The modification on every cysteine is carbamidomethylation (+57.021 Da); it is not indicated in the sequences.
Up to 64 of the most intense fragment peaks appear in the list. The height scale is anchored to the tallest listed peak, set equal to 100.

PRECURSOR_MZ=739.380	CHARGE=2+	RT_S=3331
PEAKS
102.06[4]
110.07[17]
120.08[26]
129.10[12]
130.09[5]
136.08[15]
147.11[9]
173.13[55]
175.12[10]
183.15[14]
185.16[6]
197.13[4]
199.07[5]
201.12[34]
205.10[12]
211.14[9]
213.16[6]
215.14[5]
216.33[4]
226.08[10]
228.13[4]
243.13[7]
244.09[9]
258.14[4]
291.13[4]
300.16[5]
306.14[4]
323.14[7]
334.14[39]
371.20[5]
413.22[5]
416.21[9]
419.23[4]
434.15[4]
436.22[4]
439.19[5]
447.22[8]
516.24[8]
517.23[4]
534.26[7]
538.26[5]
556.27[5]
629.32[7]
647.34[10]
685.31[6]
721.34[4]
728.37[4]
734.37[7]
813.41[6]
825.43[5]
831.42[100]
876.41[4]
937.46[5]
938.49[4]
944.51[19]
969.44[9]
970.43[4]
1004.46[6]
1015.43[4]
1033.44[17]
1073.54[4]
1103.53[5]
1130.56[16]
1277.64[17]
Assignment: TVFGELPSGGGTVEK, confident
Modifications: none
Calculated mass: 1476.7460 Da
Matched intensity: 68%
Cleavages seen: 9 of 14
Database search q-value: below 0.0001
Species: Mus musculus
Precursor neutral mass: 1476.745 Da
Order not shown by the fragments: T1-V2, G9-T12, V13-E14
Peaks accounted for:
102.06 immonium E
120.08 immonium F
129.10 y1-H2O
130.09 y1-NH3
147.11 y1
173.13 a2
183.15 int(LP-CO)
201.12 b2
205.10 int(FG)
211.14 int(LP)
215.14 int(EL-CO)
243.13 int(EL)
258.14 y2-H2O
300.16 int(GEL)
334.14 int(FGE)
416.21 y9^2
447.22 int(FGEL)
516.24 b5-H2O
534.26 b5
629.32 b6-H2O
647.34 b6
734.37 y8
813.41 b8-H2O
831.42 b8
944.51 y10
1073.54 y11
1103.53 b12
1130.56 y12
1277.64 y13

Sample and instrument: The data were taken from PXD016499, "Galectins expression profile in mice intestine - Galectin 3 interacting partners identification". The biological source of the sample is Mus musculus. Recorded for this sample: strain: C57BL/6; material: jejunum enterocytes. Peptides were produced with trypsin as the protease. These are HCD spectra.